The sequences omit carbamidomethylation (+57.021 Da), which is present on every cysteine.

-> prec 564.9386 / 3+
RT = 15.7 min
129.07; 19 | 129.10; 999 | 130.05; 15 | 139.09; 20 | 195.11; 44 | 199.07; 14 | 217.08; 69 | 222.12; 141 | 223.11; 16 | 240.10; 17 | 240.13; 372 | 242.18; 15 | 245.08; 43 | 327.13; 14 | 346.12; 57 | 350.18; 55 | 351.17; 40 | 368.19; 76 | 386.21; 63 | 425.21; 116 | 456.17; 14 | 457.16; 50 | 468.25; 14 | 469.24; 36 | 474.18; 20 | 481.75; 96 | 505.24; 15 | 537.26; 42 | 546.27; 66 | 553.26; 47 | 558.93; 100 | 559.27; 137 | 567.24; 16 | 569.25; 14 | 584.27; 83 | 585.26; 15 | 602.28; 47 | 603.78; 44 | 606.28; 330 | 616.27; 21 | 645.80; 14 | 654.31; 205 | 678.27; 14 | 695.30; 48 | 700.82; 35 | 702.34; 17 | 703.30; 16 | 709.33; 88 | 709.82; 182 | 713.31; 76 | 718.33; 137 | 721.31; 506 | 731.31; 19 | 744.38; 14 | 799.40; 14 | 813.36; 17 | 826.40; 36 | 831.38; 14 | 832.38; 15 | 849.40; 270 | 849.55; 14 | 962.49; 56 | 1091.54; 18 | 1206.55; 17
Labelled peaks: 505.24: y(4) | 606.28: y(5) +T | 721.31: y(6) +D | 849.40: y(7) +K | 425.21: y(7)++ | 962.49: y(8) +I | 481.75: y(8)++ | 1091.54: y(9) +E | 546.27: y(9)++ | 1206.55: y(10) +D | 603.78: y(10)++ | 654.31: y(11)++ +T | 718.33: y(12)++ +Q | 386.21: b(3) +EKQ | 602.28: b(5) +TD | 731.31: b(6) +E | 217.08: y(2)-H2O | 703.30: y(6)-H2O | 831.38: y(7)-H2O | 832.38: y(7)-NH3 | 537.26: y(9)-H2O++ | 645.80: y(11)-NH3++ | 709.33: y(12)-H2O++ | 709.82: y(12)-NH3++ | 240.13: b(2)-H2O | 368.19: b(3)-H2O | 469.24: b(4)-H2O | 584.27: b(5)-H2O | 713.31: b(6)-H2O | 826.40: b(7)-H2O | 558.93: precursor-H2O+++ | 242.18: int. IK | 245.08: int. DE | 346.12: int. TDE | 474.18: int. QTDE | 559.27: precursor-H2O+++ isotope
Candidates:
- EKQTDEIKDTRNES 99%
Formula: C67H113N21O30; Calculated mass: 1691.7962 Da; Error: -1.3 ppm; Matched intensity: 67%; Cleavages seen: 9 of 13; Protein match: Alpha-S1-casein (CSN1S1, P47710); Position in protein: 58-71; Species: Homo sapiens; Order not shown by the fragments: E1-K2, R11-S14

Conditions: organism=Homo sapiens. The study asks whether peptides from dietary cow's milk proteins pass into human breast milk. Breast milk from mothers drinking a cup of bovine milk daily was compared, in blinded assays, with milk from mothers on a strict dairy-free diet, using LC-MS/MS peptide identification alongside Western blot and ELISA. Conditions of this sample: material: breast milk. Dissociation method: HCD.